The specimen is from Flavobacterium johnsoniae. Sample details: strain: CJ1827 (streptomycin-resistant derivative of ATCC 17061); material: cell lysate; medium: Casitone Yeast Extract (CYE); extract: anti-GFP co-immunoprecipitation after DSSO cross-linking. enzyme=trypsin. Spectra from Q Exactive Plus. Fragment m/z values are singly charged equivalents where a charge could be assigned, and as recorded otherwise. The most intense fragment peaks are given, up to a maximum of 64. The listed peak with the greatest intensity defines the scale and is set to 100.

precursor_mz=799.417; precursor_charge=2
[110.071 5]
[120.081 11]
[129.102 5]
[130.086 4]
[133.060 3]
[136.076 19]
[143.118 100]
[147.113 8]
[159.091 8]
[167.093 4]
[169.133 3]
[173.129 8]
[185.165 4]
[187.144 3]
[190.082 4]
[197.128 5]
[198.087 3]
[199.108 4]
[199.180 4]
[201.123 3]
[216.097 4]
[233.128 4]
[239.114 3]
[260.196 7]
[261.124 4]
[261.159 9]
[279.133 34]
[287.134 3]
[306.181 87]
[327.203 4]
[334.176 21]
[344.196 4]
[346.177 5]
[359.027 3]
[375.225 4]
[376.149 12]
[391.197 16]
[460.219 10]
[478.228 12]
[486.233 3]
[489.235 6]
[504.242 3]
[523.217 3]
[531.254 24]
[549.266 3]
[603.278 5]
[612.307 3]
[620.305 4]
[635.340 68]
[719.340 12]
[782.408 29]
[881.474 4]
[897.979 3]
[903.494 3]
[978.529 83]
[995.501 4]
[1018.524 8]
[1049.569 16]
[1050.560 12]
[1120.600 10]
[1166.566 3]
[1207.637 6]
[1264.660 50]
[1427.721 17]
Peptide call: [+57.0215]-LYGSAAPVFPYDLK (likely)
Neutral mass: 1596.819 Da
Explained peaks: 147.113 y1, 260.196 y2, 375.225 y3, 635.340 y5, 782.408 y6, 881.474 y7, 978.529 y8, 1049.569 y9, 1120.600 y10, 1207.637 y11, 1264.660 y12, 1427.721 y13, 334.176 b2, 391.197 b3, 478.228 b4, 549.266 b5, 620.305 b6, 129.102 y1-H2O, 130.086 y1-NH3, 460.219 b4-H2O, 531.254 b5-H2O, 143.118 a1, 306.181 a2, 169.133 PV-CO internal, 197.128 PV internal, 198.087 GSA-H2O internal, 216.097 GSA internal, 233.128 PY-CO internal, 261.124 PY internal, 287.134 GSAA internal, 344.196 PVF internal, 376.149 PYD internal, 489.235 PYDL internal, 523.217 FPYD internal, 719.340 PVFPYD internal, 120.081 imm. F, 136.076 imm. Y